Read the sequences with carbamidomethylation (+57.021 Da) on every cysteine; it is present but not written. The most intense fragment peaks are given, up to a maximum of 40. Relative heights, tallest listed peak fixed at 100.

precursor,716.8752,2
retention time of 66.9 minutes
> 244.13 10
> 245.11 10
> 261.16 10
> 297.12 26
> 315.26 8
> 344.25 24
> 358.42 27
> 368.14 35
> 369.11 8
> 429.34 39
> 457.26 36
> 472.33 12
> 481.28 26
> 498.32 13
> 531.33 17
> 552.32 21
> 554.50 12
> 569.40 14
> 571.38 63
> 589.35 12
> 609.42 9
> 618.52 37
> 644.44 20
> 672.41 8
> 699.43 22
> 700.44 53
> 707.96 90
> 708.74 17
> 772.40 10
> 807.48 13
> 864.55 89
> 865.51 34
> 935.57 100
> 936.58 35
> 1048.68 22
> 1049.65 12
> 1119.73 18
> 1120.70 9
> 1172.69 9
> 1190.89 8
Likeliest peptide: QGQALAGYLSEAPK [99%]
Explained intensity: 62%
Cleavages seen: 9 of 13
Protein: Dienelactone hydrolase family protein (MXAN_6883, Q1CX75)
Position in protein: 11-24
Taxon: Myxococcus xanthus
Stretches of unproven order: Q1-Q3, S10-E11, P13-K14
Fragment matches: {"244.13": "y2", "315.26": "y3", "531.33": "y5", "644.44": "y6", "807.48": "y7", "864.55": "y8", "935.57": "y9", "1048.68": "y10", "1119.73": "y11", "498.32": "b5", "569.40": "b6", "297.12": "b3-NH3", "368.14": "b4-NH3", "481.28": "b5-NH3", "552.32": "b6-NH3", "609.42": "b7-NH3", "772.40": "b8-NH3", "1172.69": "b12-NH3", "707.96": "precursor-H2O 2+", "369.11": "b4-NH3 isotope", "865.51": "y8 isotope", "936.58": "y9 isotope", "1049.65": "y10 isotope", "1120.70": "y11 isotope"}

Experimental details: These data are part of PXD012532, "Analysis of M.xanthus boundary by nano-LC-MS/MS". The material is from Myxococcus xanthus DK 1622. Proteomics of Myxococcus xanthus colony boundaries formed between wild-type DK1622 and the incompatible immunity mutant ΔMXAN_0049 on agar plates. Cells from the boundary zone are compared with cells from non-boundary interaction zones (DK1622 against DK1622 and ΔMXAN_0049 against ΔMXAN_0049), with three biological replicates each. Recorded for this sample: strain: DK1622; material: colony cells from interaction zone; medium: CTT agar (1.5%); pairing: wild type with wild type (non-boundary); genotype: wild type. The enzyme used for digestion was trypsin. Data were collected with CID fragmentation on LTQ Orbitrap Velos. Fragment m/z values are accurate only to about 0.5.